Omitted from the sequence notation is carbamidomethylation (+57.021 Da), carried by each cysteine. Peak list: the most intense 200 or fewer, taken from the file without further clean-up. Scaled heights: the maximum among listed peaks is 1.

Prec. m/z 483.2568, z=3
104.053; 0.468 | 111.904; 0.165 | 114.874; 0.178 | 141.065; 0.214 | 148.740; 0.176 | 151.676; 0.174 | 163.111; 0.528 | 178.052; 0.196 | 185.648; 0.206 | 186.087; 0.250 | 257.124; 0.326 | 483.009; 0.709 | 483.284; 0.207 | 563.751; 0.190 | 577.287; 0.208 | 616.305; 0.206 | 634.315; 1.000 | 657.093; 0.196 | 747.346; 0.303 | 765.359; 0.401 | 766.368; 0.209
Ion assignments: 577.287 (y5), 634.315 (y6 +G), 765.359 (y7 +M), 186.087 (b2 +AN), 257.124 (b3 +A), 616.305 (y6-H2O), 747.346 (y7-H2O), 104.053 (imm. M), 766.368 (y7 isotope)
Peptide: ANALVTIMGTEATR
Posterior probability: 90%
Error: -1.0 ppm; Cleavages seen: 5 of 13; Observed mass: 1446.749 Da

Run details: The proteins underwent trypsin digestion. The spectra come from Q Exactive, and fragmentation was by HCD.